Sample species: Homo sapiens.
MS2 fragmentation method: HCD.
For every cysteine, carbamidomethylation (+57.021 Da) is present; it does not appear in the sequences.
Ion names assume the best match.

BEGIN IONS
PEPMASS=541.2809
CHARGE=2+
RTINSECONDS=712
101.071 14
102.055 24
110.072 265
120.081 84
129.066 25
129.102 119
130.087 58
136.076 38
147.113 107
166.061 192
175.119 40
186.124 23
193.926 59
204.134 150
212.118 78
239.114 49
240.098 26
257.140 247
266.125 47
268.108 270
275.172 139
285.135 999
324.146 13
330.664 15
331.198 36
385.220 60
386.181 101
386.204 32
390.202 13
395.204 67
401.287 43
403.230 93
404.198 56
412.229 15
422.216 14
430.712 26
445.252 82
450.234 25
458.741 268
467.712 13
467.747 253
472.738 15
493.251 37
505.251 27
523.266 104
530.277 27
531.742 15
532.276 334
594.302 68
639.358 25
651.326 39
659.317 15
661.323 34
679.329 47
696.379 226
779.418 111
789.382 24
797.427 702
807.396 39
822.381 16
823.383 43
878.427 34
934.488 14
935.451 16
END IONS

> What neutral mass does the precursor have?
Evaluating 2 × (m/z − 1.00728) gives 1080.547 Da.

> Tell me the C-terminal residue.
Lysine, symbol K.

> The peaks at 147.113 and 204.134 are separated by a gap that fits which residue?
The peaks are 57.021 apart, matching glycine (G) with residue mass 57.021.

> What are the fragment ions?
[(147.113, "y1 +K"), (204.134, "y2 +G"), (275.172, "y3 +A"), (403.230, "y4 +Q"), (639.358, "y6 +VH"), (696.379, "y7 +G"), (797.427, "y8 +T"), (934.488, "y9 +H"), (467.747, "y9^2"), (285.135, "b2 +FH"), (386.181, "b3 +T"), (679.329, "b6 +GVH"), (807.396, "b7 +Q"), (404.198, "b7^2"), (878.427, "b8 +A"), (935.451, "b9 +G"), (129.102, "y1-H2O"), (130.087, "y1-NH3"), (186.124, "y2-H2O"), (385.220, "y4-H2O"), (386.204, "y4-NH3"), (523.266, "y5-NH3"), (779.418, "y8-H2O"), (458.741, "y9-H2O^2"), (661.323, "b6-H2O"), (789.382, "b7-H2O"), (430.712, "b8-H2O^2"), (257.140, "a2"), (532.276, "p-H2O^2"), (129.066, "internal-AG"), (239.114, "internal-HT"), (266.125, "internal-HQ"), (395.204, "internal-HTGV"), (422.216, "internal-GVHQ"), (101.071, "imm Q"), (110.072, "imm H"), (120.081, "imm F")]

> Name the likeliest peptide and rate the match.
FHTGVHQAGK
Reliability: 99%
Other contenders: none close

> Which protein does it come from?
Suprabasin (SBSN, Q6UWP8), residues 480 to 489.

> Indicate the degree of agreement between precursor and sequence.
The deviation from the calculated m/z of 541.2805 is +0.7 ppm.

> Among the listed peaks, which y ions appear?
y1, y2, y3, y4, y6, y7, y8 and y9.

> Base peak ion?
The ion b2 gives the peak at m/z 285.135; it corresponds to the first 2 residues (FH), charge 1+.